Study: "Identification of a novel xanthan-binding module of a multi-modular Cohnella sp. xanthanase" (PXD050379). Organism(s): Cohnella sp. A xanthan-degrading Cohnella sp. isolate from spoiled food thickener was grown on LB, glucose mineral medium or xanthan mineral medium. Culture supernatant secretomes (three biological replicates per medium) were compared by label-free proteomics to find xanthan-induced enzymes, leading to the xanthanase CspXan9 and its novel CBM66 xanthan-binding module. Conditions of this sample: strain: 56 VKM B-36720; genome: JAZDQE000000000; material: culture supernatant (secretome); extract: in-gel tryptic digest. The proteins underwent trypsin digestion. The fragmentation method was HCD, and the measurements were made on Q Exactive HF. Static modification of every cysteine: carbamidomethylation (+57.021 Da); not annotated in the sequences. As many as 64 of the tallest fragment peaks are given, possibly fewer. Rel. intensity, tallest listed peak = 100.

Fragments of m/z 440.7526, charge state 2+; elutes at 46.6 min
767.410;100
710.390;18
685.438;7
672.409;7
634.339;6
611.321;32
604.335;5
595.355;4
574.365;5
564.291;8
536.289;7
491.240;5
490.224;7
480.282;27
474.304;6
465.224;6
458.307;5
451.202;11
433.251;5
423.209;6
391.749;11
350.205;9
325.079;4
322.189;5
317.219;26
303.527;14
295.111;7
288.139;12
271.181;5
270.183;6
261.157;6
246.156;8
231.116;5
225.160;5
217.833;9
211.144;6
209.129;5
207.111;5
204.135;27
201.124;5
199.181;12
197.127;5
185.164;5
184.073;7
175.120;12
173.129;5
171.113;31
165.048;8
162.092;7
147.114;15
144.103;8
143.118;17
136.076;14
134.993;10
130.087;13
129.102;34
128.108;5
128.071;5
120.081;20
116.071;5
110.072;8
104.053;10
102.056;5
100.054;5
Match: IGVMYLGK (prob. 0.99)
Modifications: none
Mass error: +2.1 ppm
Backbone bonds with an ion: 7 of 7
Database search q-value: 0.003
Protein match: ATP-binding cassette domain-containing protein (KB449_21915, A0ABT6TLM4)
Measured neutral mass: 879.491 Da
Order taken from the database: none
Peak annotations: y1 = 147.114, y2 = 204.135, y3 = 317.219, y4 = 480.282, y5 = 611.321, y6 = 710.390, y7 = 767.410, b2 = 171.113, b3 = 270.183, b5 = 564.291, y1-18 = 129.102, y1-17 = 130.087, a2 = 143.118, a5 = 536.289, internal VM = 231.116, internal GVM = 288.139, internal MY = 295.111, internal GVMY = 451.202, imm M = 104.053, imm Y = 136.076